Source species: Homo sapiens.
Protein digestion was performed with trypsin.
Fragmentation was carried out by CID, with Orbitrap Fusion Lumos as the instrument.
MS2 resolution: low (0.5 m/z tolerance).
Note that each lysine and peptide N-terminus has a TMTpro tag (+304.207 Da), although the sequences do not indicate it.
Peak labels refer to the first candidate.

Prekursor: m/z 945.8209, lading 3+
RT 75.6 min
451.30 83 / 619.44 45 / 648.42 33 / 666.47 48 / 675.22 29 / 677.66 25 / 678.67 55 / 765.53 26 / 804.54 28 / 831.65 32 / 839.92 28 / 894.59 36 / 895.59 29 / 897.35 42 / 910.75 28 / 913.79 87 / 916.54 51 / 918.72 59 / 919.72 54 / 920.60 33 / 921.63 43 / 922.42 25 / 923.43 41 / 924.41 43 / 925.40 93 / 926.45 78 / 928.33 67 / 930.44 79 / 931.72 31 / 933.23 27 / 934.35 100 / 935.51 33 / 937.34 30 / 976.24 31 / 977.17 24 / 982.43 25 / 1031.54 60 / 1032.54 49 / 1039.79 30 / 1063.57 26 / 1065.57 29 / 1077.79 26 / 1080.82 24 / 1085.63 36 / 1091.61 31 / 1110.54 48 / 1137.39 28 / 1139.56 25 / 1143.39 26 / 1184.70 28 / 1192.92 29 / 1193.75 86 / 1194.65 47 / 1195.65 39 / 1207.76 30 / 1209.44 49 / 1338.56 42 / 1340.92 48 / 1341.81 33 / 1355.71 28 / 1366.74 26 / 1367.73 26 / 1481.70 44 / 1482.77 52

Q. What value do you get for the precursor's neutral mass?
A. 2834.441 Da, calculated as (m/z − 1.00728) × 3.

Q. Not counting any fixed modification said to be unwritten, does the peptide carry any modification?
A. Negative.

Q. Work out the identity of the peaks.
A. y1 at 451.30, b7 at 1031.54, b7 isotope at 1032.54, y3 at 666.47, b11 at 1481.70, y5 at 894.59, b17²⁺ at 1085.63, b19²⁺ at 1192.92, y17²⁺ at 1137.39, b10 isotope at 1367.73, y4 at 765.53, b10 at 1366.74

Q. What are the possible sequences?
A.
#1 ADAENLIYTADPESFEVNTK (near certain, 99%)

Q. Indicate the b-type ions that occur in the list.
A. b7, b10, b11, b17 and b19.

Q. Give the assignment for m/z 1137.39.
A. The peak at m/z 1137.39 is assigned to y17²⁺, which represents the last 17 residues (ENLIYTADPESFEVNTK), charge 2+.

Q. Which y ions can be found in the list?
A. y1, y3, y4, y5 and y17.